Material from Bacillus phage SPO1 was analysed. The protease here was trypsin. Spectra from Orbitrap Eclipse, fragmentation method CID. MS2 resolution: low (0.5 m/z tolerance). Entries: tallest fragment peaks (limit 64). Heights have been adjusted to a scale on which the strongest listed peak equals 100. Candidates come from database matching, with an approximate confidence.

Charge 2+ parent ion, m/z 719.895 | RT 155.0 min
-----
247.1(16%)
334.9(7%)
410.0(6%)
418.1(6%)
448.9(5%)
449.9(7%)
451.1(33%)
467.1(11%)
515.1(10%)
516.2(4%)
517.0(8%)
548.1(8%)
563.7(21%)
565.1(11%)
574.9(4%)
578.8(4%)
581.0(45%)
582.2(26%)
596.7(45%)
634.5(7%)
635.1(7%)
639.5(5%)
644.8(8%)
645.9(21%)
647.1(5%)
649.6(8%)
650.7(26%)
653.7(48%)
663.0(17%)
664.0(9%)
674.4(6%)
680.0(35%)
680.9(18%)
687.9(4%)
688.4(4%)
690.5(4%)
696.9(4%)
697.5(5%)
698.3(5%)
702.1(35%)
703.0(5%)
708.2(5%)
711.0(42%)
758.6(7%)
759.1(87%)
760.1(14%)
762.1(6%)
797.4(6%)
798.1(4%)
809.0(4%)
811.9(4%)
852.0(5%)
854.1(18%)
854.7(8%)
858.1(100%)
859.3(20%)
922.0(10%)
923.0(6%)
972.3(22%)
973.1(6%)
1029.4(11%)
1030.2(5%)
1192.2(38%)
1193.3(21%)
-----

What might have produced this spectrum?
[TMTpro]-LDLIVNGYNN
Conf.: almost certain, 99%
Close rivals: none

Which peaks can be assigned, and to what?
247.1	y2
410.0	y3
418.1	b1
448.9	y4-H2O
449.9	y4-NH3
467.1	y4
515.1	b2-H2O
516.2	b2-H2O 13C
581.0	y5
645.9	b3
647.1	b3 13C
663.0	y6-NH3
664.0	y6-NH3 13C
680.0	y6
680.9	y6 13C
711.0	precursor-H2O++
759.1	b4
760.1	b4 13C
858.1	b5
859.3	b5 13C
972.3	b6
973.1	b6 13C
1029.4	b7
1030.2	b7 13C
1192.2	b8
1193.3	b8 13C

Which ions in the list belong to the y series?
y2, y3, y4, y5 and y6.

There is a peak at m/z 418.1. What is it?
That peak, m/z 418.1, is b1: the first residue (L), charge 1+.

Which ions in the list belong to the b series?
b1, b3, b4, b5, b6, b7 and b8.